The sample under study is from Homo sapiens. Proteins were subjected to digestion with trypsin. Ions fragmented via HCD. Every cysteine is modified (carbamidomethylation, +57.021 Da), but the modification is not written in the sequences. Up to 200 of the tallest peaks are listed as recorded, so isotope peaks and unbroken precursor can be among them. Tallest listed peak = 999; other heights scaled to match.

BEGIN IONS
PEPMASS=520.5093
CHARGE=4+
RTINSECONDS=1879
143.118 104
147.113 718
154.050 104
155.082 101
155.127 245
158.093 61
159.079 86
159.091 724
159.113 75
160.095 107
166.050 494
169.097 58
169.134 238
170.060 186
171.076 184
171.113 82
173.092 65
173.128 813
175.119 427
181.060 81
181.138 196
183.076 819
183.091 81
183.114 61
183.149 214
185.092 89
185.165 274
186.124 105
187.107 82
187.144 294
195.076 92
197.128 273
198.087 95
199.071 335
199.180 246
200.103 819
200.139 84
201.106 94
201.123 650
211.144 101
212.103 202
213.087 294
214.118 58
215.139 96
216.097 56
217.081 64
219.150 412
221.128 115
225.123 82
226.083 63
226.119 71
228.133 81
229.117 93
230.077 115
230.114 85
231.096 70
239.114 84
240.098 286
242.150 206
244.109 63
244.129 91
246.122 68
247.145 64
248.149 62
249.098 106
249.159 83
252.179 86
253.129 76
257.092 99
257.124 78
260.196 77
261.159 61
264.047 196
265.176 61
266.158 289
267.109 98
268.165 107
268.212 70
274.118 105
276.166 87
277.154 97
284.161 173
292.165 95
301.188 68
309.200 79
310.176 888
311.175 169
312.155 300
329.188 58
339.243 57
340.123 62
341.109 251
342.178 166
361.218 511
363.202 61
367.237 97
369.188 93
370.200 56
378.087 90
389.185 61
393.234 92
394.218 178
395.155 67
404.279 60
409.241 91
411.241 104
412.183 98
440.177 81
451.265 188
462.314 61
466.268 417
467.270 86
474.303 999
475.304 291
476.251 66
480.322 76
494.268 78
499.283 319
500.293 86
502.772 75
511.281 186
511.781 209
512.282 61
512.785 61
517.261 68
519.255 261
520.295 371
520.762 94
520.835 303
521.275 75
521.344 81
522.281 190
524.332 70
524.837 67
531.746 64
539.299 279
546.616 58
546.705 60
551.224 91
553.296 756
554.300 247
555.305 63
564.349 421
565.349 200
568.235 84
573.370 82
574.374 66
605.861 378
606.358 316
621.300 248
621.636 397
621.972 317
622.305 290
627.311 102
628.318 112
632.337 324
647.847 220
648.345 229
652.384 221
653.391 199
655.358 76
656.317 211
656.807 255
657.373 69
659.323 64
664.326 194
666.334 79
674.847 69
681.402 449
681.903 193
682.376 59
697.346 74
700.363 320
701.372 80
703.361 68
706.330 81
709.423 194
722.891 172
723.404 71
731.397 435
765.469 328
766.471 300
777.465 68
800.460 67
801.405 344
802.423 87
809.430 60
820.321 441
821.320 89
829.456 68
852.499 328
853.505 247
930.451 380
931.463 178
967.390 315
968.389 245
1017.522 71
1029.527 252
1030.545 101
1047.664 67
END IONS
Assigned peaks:
- y1 +K, 147.113
- y2 +Y, 310.176
- y3 +V, 409.241
- y4 +G, 466.268
- y5 +S, 553.296
- y5++, 277.154
- y6 +F, 700.363
- y7 +T, 801.405
- y8 +E, 930.451
- y9 +V, 1029.527
- y11++ +HK, 647.847
- y16+++, 627.311
- b2 +AQ, 200.103
- y2-H2O, 292.165
- y4-NH3++, 225.123
- y6-NH3++, 342.178
- y12-H2O++, 703.361
- b2-NH3, 183.076
- int. SGV-H2O, 226.119
- int. SGV, 244.129
- int. VEHK, 494.268
- b2 iso1, 201.106
- y4 iso1, 467.270
- y5 iso1, 554.300
- y5 iso2, 555.305
- y11++ iso1, 648.345
- y6 iso1, 701.372
Call: AQQN[Deamidated]NVEHKVETFSGVYK
Confidence: 50%
Next best: AQQNN[Deamidated]VEHKVETFSGVYK [30%]; AQQ[Deamidated]NNVEHKVETFSGVYK [20%]
Too few site-determining ions to place the modification firmly.
Protein match: Small ribosomal subunit protein eS7 (RPS7, P62081); Location: 161-178; Species: Homo sapiens